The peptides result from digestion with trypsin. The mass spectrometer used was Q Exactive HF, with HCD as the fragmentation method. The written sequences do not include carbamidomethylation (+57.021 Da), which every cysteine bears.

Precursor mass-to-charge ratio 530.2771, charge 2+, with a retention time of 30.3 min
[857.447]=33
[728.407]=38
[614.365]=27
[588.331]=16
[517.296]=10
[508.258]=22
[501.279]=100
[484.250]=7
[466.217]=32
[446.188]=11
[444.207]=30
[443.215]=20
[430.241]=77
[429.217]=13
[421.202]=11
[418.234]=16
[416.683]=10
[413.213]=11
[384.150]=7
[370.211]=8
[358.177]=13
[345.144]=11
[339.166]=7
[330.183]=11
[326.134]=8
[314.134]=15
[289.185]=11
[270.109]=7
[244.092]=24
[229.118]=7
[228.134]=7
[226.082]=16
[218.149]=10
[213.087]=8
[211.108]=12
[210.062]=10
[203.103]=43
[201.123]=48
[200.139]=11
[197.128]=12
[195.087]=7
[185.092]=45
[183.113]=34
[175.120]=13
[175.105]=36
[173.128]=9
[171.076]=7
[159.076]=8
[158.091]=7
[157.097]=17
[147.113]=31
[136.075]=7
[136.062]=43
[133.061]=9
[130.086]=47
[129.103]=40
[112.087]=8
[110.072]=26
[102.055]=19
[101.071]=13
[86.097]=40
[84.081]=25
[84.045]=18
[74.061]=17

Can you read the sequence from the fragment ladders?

A precursor at m/z 530.2771 with charge 2+ means a neutral mass of 1058.540 Da.

y series, C-terminal residue first, counted from water plus a proton (19.018):
y1 175.120: +156.102 = R
y? 430.241: +255.121 = residues left unassigned
y? 501.279: +71.038 = A
y? 614.365: +113.086 = L/I
y? 728.407: +114.042 = N
y? 857.447: +129.040 = E
From the last y ion to the whole peptide (MH+): 202.10 = possibly T + T

The b ladder begins at 1.007 (a proton) and is read from the N-terminus:
b2 203.103: +202.096 = a gap (could be A + M, or T + T, in either order)
b4 446.188: +243.085 = a gap (could be D + Q, or E + N, or G + W, in either order)

Partial sequence: [gap 202.096]ENLA[gap 255.121]R. L stands for leucine or isoleucine, which have the same mass.

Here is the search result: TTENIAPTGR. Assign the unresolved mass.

202.096: TT, 202.095 by calculation
255.121: PTG, 255.122 by calculation
The peptide's calculated mass is 1058.536 Da.

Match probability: 0.99
Peak assignments: 74.061 = a1, 84.045 = imm. E-H2O, 86.097 = imm. L/I, 102.055 = imm. E, 112.087 = imm. R-NH3, 158.091 = y1-NH3, 175.105 = a2, 175.120 = y1, 185.092 = b2-H2O, 203.103 = b2, 314.134 = b3-H2O, 413.213 = y4-NH3, 430.241 = y4, 446.188 = b4, 484.250 = y5-NH3, 501.279 = y5, 614.365 = y6, 728.407 = y7, 857.447 = y8